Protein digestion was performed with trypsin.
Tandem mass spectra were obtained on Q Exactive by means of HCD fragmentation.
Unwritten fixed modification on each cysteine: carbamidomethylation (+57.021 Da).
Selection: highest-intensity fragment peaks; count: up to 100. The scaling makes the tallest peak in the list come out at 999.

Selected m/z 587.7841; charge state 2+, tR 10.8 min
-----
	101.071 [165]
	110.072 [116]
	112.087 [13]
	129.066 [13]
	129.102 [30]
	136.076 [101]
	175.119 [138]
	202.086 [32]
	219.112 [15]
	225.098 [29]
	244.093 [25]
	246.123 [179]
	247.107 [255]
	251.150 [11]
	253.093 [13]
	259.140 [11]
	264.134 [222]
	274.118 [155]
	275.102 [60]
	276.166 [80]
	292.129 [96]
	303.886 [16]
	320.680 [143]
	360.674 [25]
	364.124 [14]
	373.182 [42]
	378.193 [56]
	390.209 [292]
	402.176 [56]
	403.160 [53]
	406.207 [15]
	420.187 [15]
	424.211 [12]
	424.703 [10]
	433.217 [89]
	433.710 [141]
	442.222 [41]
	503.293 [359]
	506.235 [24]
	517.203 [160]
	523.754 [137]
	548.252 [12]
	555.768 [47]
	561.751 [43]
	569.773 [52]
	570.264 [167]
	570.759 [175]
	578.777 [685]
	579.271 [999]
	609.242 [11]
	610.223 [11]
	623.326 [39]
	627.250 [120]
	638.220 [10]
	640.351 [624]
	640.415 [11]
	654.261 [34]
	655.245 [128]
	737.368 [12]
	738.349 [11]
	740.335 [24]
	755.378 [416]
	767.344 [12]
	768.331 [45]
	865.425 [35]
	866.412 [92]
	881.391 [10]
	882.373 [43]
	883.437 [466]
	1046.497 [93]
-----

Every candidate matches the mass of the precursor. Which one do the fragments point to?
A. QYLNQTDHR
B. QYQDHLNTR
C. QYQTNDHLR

B, sequence QYQDHLNTR. In terms of matched b and y ions, the counts are 6 for A, 14 for B and 9 for C.

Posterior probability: 99%
Fragment annotation: 101.07 a1, 110.07 imm H, 112.09 imm R-NH3, 136.08 imm Y, 175.12 y1, 225.10 int DH-CO, 244.09 int QD, 251.15 int HL, 253.09 int DH, 259.14 y2-NH3, 264.13 a2, 274.12 b2-H2O, 275.10 b2-NH3, 276.17 y2, 292.13 b2, 320.68 y5²⁺, 373.18 y3-NH3, 378.19 y6²⁺, 390.21 y3, 402.18 b3-H2O, 403.16 b3-NH3, 420.19 b3, 433.22 y7-H2O²⁺, 433.71 y7-NH3²⁺, 442.22 y7²⁺, 503.29 y4, 517.20 b4-H2O, 523.75 y8²⁺, 578.78 precursor-H2O²⁺, 579.27 precursor-NH3²⁺, 623.33 y5-NH3, 640.35 y5, 654.26 b5-H2O, 655.25 b5-NH3, 737.37 y6-H2O, 738.35 y6-NH3, 755.38 y6, 767.34 b6-H2O, 768.33 b6-NH3, 865.43 y7-H2O, 866.41 y7-NH3, 881.39 b7-H2O, 882.37 b7-NH3, 883.44 y7, 1046.50 y8